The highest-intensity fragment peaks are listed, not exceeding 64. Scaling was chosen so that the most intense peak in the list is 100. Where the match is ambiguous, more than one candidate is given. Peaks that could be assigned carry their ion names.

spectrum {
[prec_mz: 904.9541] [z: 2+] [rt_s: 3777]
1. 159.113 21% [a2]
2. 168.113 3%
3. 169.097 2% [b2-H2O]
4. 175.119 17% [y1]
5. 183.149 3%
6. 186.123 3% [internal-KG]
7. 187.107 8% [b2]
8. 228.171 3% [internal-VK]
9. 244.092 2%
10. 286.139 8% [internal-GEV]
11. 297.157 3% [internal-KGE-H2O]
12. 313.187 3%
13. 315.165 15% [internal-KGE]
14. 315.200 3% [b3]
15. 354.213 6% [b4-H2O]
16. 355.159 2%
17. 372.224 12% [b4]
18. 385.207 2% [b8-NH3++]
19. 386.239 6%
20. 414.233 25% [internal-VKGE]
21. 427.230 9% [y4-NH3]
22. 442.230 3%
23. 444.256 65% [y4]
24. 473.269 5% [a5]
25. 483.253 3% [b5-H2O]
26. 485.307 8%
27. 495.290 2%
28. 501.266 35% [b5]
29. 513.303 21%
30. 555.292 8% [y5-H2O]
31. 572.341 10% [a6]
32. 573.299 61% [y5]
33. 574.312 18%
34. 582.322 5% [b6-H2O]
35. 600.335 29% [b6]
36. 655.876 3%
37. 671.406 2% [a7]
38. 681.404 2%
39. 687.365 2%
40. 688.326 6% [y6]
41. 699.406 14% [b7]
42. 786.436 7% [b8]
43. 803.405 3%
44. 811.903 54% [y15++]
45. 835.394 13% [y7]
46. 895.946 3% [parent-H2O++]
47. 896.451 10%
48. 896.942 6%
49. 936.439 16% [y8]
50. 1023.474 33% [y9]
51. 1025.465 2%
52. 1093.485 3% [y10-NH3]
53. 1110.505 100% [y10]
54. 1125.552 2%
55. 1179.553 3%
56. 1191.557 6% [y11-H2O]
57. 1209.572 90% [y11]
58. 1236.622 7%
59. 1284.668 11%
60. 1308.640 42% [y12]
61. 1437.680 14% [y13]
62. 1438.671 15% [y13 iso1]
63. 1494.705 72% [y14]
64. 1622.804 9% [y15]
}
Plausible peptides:
* SVKGEVVSSTFDEPATR [99%]
Cleavages seen: 13 of 16
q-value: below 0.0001
Source protein: Transcription termination factor Rho (rho, Q5LLM8)
Organism: Ruegeria pomeroyi
Stretches of unproven order: S1-V2, P14-T16

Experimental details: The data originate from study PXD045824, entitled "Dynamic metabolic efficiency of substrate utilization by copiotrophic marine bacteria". Organisms in this study: Alteromonas macleodii and Ruegeria pomeroyi DSS-3. Experimental condition: strain: DSS-3; material: cells; medium: acetate. Digestion protease: trypsin. Instrument = Orbitrap Fusion.